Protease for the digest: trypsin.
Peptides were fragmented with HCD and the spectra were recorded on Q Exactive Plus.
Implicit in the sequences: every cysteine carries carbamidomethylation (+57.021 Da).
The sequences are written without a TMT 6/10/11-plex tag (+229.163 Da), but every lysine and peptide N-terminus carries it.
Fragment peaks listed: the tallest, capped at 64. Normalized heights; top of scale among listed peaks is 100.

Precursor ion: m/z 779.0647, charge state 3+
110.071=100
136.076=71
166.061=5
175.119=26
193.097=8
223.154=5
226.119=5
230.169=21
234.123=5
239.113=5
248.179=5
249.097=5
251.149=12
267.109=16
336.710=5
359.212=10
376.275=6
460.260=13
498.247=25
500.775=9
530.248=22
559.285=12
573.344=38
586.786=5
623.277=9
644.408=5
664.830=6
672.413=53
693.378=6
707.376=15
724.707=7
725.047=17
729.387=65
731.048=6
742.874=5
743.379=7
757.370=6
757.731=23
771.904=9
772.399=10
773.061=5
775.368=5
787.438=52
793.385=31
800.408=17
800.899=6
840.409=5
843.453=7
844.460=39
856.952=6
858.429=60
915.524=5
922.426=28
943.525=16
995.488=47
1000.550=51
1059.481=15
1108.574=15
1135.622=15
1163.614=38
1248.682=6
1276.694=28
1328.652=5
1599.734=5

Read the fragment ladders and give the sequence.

A precursor at m/z 779.0647 with charge 3+ means a neutral mass of 2334.172 Da.

From a start of water plus a proton (19.018), the y ions read from the C-terminal end:
y1 175.119: +156.101 = R
y 623.277: +448.158 = a gap (residues unknown)
y 793.385: +170.108 = a gap that could be A + V, or G + L/I
y 922.426: +129.041 = E
y 1059.481: +137.055 = H
Step from the last y ion to MH+: 1275.70 = a gap (residues unknown)

Series: b; read from: N-terminus; start: a proton (1.007):
b1 359.212: +358.205 = E with the terminal +229.16
b2 460.260: +101.048 = T
b3 573.344: +113.084 = L/I
b4 672.413: +99.069 = V
b5 787.438: +115.025 = a gap consistent with D
b6 844.460: +57.022 = G
b7 943.525: +99.065 = V
b8 1000.550: +57.025 = G
b9 1163.614: +163.064 = Y
b10 1276.694: +113.080 = L/I

The steps fix ETLV{115.025}GVGYLHE{170.108}{448.158}R, where a mass stands for residues that they leave open. Leu and Ile weigh the same, so both are written L.

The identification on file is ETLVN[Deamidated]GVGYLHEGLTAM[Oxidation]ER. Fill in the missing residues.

N[Deamidated] weighs 115.027, for the gap of 115.025.
GL weighs 170.106, for the gap of 170.108.
TAM[Oxidation]E weighs 448.163, for the gap of 448.158.
Calculated mass 2334.173 Da; observed 2334.172 Da.

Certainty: 99%
Peak labels:
m/z 175.119: y1
m/z 623.277: y5
m/z 793.385: y7
m/z 922.426: y8
m/z 1059.481: y9
m/z 530.248: y9(2+)
m/z 586.786: y10(2+)
m/z 359.212: b1
m/z 460.260: b2
m/z 573.344: b3
m/z 672.413: b4
m/z 787.438: b5
m/z 844.460: b6
m/z 943.525: b7
m/z 1000.550: b8
m/z 1163.614: b9
m/z 1276.694: b10
m/z 707.376: b11(2+)
m/z 771.904: b12(2+)
m/z 800.408: b13(2+)
m/z 856.952: b14(2+)
m/z 559.285: y5-CH4SO
m/z 729.387: y7-CH4SO
m/z 775.368: y7-H2O
m/z 858.429: y8-CH4SO
m/z 995.488: y9-CH4SO
m/z 498.247: y9-CH4SO(2+)
m/z 1108.574: y10-CH4SO
m/z 1328.652: y12-CH4SO
m/z 1135.622: a9
m/z 757.731: precursor-CH4SO(3+)
m/z 773.061: precursor-H2O(3+)
m/z 223.154: internal LH-CO
m/z 239.113: internal HE-CO
m/z 249.097: internal HE-H2O
m/z 251.149: internal LH
m/z 267.109: internal HE
m/z 110.071: H immonium
m/z 136.076: Y immonium
m/z 230.169: whole tag
m/z 772.399: b12(2+) iso1